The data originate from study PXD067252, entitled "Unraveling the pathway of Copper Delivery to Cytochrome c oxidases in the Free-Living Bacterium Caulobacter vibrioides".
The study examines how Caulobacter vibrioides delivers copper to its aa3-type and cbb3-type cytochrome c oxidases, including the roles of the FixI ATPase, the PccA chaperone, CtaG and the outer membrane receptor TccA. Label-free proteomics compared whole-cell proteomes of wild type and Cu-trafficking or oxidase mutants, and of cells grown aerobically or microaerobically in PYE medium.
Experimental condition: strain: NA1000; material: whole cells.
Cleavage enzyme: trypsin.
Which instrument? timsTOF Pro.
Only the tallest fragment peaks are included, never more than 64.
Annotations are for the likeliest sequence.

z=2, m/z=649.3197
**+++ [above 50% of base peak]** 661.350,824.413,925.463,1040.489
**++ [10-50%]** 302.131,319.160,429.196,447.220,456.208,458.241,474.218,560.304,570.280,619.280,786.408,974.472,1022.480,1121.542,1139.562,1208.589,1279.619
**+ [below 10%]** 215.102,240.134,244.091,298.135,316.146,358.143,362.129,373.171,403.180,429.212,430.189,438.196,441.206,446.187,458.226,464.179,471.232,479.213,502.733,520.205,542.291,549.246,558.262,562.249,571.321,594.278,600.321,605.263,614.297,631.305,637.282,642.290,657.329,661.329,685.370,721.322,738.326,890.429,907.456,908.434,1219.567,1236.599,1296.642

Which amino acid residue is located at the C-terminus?
Residue: lysine (K).

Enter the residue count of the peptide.
A total of 12 residues.

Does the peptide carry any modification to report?
No, nothing to report.

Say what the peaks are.
internal VD 215.10 | b3-H2O 240.13 | internal QD 244.09 | y3-NH3 302.13 | y3 319.16 | b4 373.17 | internal SVDT 403.18 | y4-H2O 429.21 | y4-NH3 430.19 | y4 447.22 | b5-H2O 456.21 | internal TLQD 458.23 | b5 474.22 | internal VDTY 479.21 | y5-H2O 542.29 | y5 560.30 | y10^2 570.28 | b6 637.28 | y6 661.35 | b7 738.33 | y7 824.41 | y8-H2O 907.46 | y8-NH3 908.43 | y8 925.46 | y9-H2O 1022.48 | y9 1040.49 | y10-H2O 1121.54 | y10 1139.56

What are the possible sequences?
ASVDTYTLQDGK (confidence 0.99)

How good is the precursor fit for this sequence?
Error in ppm: +3.9 (calculated m/z 649.3172).

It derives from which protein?
Beta-barrel assembly machine (BAM) protein BamE (bamE, A0A0H3C826), residues 103 to 114.

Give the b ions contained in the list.
b4, b5, b6 and b7.